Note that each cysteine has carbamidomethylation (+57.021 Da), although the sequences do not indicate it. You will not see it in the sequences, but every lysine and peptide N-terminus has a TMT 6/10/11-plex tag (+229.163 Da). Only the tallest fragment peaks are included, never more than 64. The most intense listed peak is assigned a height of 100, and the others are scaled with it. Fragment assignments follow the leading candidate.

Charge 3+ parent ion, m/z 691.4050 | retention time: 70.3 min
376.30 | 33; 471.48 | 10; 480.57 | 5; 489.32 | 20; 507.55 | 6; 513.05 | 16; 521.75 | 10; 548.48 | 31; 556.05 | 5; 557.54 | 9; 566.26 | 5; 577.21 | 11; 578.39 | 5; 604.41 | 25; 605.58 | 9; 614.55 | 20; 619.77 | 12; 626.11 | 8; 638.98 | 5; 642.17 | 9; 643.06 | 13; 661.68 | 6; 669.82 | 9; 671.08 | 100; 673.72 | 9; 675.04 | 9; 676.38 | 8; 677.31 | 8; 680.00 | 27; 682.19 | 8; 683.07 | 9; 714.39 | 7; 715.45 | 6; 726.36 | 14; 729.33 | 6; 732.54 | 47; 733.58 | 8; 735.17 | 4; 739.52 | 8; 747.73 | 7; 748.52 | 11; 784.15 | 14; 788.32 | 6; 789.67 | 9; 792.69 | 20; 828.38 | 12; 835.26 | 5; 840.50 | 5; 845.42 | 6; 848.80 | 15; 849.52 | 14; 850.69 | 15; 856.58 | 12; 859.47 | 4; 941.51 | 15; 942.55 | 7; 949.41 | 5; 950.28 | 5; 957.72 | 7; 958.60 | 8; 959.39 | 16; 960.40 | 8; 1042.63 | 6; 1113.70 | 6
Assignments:
y1: 376.30
y2: 489.32
y3: 604.41
y4: 732.54
y5: 845.42
y6: 959.39
y8^2: 566.26
b4: 729.33
b5: 828.38
b6: 941.51
b7: 1042.63
b7^2: 521.75
b8: 1113.70
b10^2: 671.08
b11^2: 735.17
b12^2: 792.69
y4-H2O: 714.39
b8-H2O^2: 548.48
b8^2 or y8-H2O^2: 557.54
y3 iso1: 605.58
y4 iso1: 733.58
y6 iso1: 960.40
Ranking:
#1 QELEVLTANIQDLK (prob. 0.99)
Modifications: only the fixed ones
Chemical formula: C86[13C]8H160N20[15N]2O29
Monoisotopic mass: 2071.1931 Da
Precursor mass error: +0.1 ppm
Matched intensity: 51%
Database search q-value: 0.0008
Taxon: Homo sapiens
Residues whose order the peaks leave open: Q1-E4

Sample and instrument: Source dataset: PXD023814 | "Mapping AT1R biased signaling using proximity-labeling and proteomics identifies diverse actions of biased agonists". Sample from Homo sapiens. Conditions of this sample: material: cells (streptavidin-enriched proximity-labeled proteins); genotype: doxycycline-inducible AT1R-APEX overexpression; extract: biotin-streptavidin enrichment; method: TMT multiplexed labeling, Orbitrap. Cleaved with trypsin. Tandem mass spectra were obtained by CID. Fragment m/z values are accurate only to about 0.5.